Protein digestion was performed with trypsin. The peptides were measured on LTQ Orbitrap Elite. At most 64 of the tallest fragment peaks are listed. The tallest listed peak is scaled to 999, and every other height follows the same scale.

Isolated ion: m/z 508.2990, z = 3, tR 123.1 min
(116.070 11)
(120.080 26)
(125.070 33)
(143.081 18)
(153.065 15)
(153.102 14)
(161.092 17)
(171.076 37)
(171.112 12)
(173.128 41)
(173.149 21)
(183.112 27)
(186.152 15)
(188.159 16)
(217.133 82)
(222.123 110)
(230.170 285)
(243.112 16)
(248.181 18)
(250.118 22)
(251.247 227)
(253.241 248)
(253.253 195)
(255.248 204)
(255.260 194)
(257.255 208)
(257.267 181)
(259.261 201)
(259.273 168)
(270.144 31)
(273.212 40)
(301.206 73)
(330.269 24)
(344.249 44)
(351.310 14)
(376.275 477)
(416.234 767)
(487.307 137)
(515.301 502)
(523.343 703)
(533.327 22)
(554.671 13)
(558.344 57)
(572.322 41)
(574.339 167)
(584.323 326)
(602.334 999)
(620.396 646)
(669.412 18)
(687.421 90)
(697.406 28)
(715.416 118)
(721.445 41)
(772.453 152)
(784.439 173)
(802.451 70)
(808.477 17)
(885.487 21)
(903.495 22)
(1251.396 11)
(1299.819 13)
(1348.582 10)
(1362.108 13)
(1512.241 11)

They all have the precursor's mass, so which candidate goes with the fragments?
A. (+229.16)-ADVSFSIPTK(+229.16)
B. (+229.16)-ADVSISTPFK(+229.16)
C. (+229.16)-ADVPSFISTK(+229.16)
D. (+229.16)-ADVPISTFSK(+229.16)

Candidate B.

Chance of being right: 99%
Interpreted peaks: 120.080 immonium F | 230.170 whole tag | 273.212 a1 | 301.206 b1 | 376.275 y1 | 416.234 b2 | 487.307 a3 | 515.301 b3 | 523.343 y2 | 574.339 a4 | 584.323 b4-H2O | 602.334 b4 | 620.396 y3 | 687.421 a5 | 697.406 b5-H2O | 715.416 b5 | 721.445 y4 | 784.439 b6-H2O | 802.451 b6 | 808.477 y5 | 885.487 b7-H2O | 903.495 b7